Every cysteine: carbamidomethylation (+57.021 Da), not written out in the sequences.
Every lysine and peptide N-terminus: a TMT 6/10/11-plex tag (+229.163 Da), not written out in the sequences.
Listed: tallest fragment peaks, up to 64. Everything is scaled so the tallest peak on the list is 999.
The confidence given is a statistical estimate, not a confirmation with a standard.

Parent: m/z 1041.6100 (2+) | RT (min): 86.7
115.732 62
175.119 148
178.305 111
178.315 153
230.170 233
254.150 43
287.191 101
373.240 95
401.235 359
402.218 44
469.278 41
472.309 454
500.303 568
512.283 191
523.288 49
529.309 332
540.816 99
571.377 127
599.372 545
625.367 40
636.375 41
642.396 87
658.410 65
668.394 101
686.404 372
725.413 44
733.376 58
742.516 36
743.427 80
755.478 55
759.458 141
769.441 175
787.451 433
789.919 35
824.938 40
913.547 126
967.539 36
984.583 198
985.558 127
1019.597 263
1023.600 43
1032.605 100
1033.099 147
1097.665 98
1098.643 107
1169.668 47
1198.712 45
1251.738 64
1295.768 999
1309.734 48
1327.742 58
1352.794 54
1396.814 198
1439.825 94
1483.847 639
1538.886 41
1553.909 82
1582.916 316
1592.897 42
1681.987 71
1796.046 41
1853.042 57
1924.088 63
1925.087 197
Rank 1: GNVVSTPTIAGTILPGVTR, almost certain, 99%
Formula: C89[13C]4H161N24[15N]O28
Cleavages seen: 14 of 18
Residues whose order the peaks leave open: G11-T12, P15-T18
What each peak is:
y1: 175.12
whole tag: 230.17
internal PGV: 254.15
b1: 287.19
a2: 373.24
b2: 401.24
a3: 472.31
b3: 500.30
y5-NH3: 512.28
y5: 529.31
a4: 571.38
b4: 599.37
y6-NH3: 625.37
y6: 642.40
a5: 658.41
b5-H2O: 668.39
b5: 686.40
y7: 755.48
a6: 759.46
b6-H2O: 769.44
b6: 787.45
y9: 913.55
b8-H2O: 967.54
y10: 984.58
b8: 985.56
prec-H2O++: 1032.61
prec-NH3++: 1033.10
y11: 1097.67
b9: 1098.64
b10: 1169.67
y12: 1198.71
y13: 1295.77
b12-H2O: 1309.73
b12: 1327.74
y14: 1396.81
y15: 1483.85
b14: 1553.91
y16: 1582.92
y17: 1681.99

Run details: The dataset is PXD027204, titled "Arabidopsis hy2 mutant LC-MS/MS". Organism: Arabidopsis thaliana. Seedlings lysed in urea/SDS buffer, FASP digestion, TMT6 labelling, offline pre-fractionation on Ultimate 3000, nano-LC-MS/MS on Orbitrap Fusion Lumos with EASY-nLC; Proteome Discoverer 2.1 and Scaffold Q+. The sample: strain: Col-4; material: seedlings; genotype: wild type; medium: half-strength Murashige and Skoog, 1% sucrose, agar; fraction: 5. Protease: trypsin. Instrument = Orbitrap Fusion Lumos; fragmentation = HCD.